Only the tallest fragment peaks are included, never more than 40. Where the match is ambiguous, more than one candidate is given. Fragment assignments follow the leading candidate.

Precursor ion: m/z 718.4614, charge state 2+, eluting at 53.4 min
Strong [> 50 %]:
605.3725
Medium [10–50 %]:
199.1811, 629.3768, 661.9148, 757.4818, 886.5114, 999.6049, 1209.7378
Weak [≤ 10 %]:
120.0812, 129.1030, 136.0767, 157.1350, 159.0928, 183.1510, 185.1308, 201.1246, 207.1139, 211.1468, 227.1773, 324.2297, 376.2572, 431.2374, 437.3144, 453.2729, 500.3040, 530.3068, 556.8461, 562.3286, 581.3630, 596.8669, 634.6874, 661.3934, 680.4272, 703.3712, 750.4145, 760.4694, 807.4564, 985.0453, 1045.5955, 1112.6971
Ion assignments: y4 (431.2374) | y5 +V (530.3068) | y6 +V (629.3768) | y8 +EK (886.5114) | y9 +L (999.6049) | y9(2+) (500.3040) | y10(2+) +I (556.8461) | y11 +P (1209.7378) | y11(2+) (605.3725) | y12(2+) +L (661.9148) | b2 +IL (227.1773) | b3 +P (324.2297) | b4 +I (437.3144) | a2 (199.1811) | LP-28 internal (183.1510) | LP internal (211.1468) | PILE internal (453.2729)
Best hit: ILPILEKVVQAGR (secure)
Modified residues: none
Error: +11.1 ppm
Matched intensity: 73%
Backbone bonds with an ion: 8 of 12
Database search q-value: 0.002
From protein: Chaperonin GroEL (groEL, A0A8S0XW11)
Location: 231-243
Precursor neutral mass: 1434.908 Da

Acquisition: The sample was obtained from Acididesulfobacillus acetoxydans. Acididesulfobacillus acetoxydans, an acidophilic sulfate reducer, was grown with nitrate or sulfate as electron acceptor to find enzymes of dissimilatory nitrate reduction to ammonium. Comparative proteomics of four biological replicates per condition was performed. Digestion of the proteins employed trypsin. Fragmentation by HCD; spectra measured on Orbitrap Exploris 480.